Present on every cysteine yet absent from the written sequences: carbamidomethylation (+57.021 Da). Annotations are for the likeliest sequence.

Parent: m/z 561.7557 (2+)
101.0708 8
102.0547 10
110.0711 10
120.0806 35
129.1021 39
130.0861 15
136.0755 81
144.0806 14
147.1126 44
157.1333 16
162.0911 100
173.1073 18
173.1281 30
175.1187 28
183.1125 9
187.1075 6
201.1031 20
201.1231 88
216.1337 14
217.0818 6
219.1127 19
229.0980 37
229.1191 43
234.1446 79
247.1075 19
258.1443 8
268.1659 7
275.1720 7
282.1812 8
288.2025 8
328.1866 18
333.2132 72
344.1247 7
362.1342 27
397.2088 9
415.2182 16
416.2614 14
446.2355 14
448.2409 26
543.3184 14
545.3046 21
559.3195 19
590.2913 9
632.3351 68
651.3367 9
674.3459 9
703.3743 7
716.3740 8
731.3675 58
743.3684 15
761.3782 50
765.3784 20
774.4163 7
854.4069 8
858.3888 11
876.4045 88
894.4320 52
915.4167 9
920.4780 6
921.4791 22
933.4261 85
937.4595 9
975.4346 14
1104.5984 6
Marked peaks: 175.1187 -> y1 | 288.2025 -> y2 | 416.2614 -> y3 | 545.3046 -> y4 | 632.3351 -> y5 | 761.3782 -> y6 | 876.4045 -> y7 | 933.4261 -> y8 | 247.1075 -> b2 | 362.1342 -> b3 | 743.3684 -> y6-H2O | 858.3888 -> y7-H2O | 915.4167 -> y8-H2O | 229.0980 -> b2-H2O | 344.1247 -> b3-H2O | 162.0911 -> a1 | 219.1127 -> a2 | 101.0708 -> imm(Q) | 102.0547 -> imm(E) | 120.0806 -> imm(F)
Interpretation: [Acetyl]-FGDESEQLR
Probability: 0.85
Could also be: nothing close
Modified residues: acetylation on the N-terminus; Formula: C47H71N13O19; Error: -1.8 ppm; Bond coverage: 8 of 8; Precursor neutral mass: 1121.497 Da

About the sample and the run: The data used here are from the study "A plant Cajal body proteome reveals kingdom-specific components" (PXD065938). In terms of species, the sample is from Nicotiana benthamiana. Recorded for this sample: material: leaf nuclear fractions and isolated Cajal bodies; extract: fluorescence-activated sorted nuclei and particles, crosslink reversed; method: label-free, Orbitrap Exploris 480, top20 HCD; pooled peak list. Protease: trypsin. Peaks come from MaxQuant's processed lists, in which most multiply charged fragments are given as 1+.